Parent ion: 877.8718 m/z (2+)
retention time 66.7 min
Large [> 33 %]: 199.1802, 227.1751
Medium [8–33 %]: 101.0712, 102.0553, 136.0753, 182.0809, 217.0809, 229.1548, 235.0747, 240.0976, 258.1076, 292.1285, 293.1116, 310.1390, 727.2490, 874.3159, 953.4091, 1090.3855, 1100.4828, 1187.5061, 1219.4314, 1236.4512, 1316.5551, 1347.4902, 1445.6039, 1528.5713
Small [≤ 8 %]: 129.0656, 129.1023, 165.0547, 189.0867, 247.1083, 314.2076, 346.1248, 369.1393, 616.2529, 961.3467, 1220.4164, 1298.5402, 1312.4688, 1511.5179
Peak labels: 182.0809 (y1 +Y), 310.1390 (y2 +Q), 1528.5713 (y12), 227.1751 (b2 +LL), 314.2076 (b3 +S), 953.4091 (b8), 1100.4828 (b9 +F), 1187.5061 (b10 +S), 1316.5551 (b11 +E), 1445.6039 (b12 +E), 292.1285 (y2-18), 293.1116 (y2-17), 1511.5179 (y12-17), 1298.5402 (b11-18), 199.1802 (a2), 189.0867 (internal SE-28), 217.0809 (internal SE), 240.0976 (internal EQ-18), 258.1076 (internal EQ), 346.1248 (internal SEE), 101.0712 (imm. Q), 102.0553 (imm. E), 136.0753 (imm. Y)
Interpretation: LLSEEEDHFSEEQY
Certainty: confident
Also possible: none
Mass error: -1.6 ppm
Matched intensity: 74%
Bonds covered: 8 of 13
Source protein: Dihydroxyacetone phosphate acyltransferase (GNPAT, O15228)
Position in protein: 587-600
Organism: Homo sapiens
Neutral mass: 1753.729 Da
Residues the ladder does not order: E4-H8

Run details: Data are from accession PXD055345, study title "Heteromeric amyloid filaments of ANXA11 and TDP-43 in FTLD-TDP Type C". Species of origin: Homo sapiens. Conditions of this sample: material: prefrontal cortex, sarkosyl-insoluble filament extract; clinical group: FTLD-TDP type C; extract: sarkosyl-insoluble, chymotrypsin digest; fraction: 1. Enzyme used for proteolysis: chymotrypsin. Instrument and fragmentation method: Q Exactive Plus, HCD.